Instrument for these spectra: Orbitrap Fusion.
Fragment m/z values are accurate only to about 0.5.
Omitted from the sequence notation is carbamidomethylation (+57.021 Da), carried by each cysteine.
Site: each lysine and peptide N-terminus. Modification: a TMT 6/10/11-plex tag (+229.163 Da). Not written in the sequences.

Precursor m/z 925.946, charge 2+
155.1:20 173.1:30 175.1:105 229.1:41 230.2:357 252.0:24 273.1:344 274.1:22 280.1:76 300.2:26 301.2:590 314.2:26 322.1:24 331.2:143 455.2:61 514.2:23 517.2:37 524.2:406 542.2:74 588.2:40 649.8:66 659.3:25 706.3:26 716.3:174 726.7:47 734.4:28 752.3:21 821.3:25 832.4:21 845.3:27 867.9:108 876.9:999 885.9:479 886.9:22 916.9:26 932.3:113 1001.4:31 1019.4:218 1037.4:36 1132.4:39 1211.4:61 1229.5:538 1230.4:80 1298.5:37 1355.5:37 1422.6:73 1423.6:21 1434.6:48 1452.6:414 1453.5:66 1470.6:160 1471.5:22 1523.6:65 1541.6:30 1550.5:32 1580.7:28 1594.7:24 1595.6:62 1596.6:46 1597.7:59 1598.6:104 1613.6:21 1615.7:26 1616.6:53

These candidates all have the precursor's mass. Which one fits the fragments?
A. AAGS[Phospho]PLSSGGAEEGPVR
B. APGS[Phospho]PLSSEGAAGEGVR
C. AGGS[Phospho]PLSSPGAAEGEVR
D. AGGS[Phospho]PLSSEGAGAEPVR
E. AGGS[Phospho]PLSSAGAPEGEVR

Option: B; peptide: APGS[Phospho]PLSSEGAAGEGVR.

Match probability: 99%
Interpreted peaks:
  175.1 y1
  273.1 a1
  301.2 b1
  314.2 y3-17
  331.2 y3
  455.2 b3
  517.2 y5
  524.2 b4-98
  588.2 y6
  649.8 y14-98^2
  659.3 y7
  716.3 y8
  734.4 b6-98
  821.3 b7-98
  832.4 b6
  845.3 y9
  876.9 p-98^2
  916.9 p-18^2
  932.3 y10
  1001.4 y11-18
  1019.4 y11
  1037.4 b9-98
  1132.4 y12
  1211.4 y13-18
  1229.5 y13
  1230.4 y13 iso1
  1298.5 y14-98
  1355.5 y15-98
  1422.6 b14-98
  1423.6 b14-98 iso1
  1452.6 y16-98
  1550.5 y16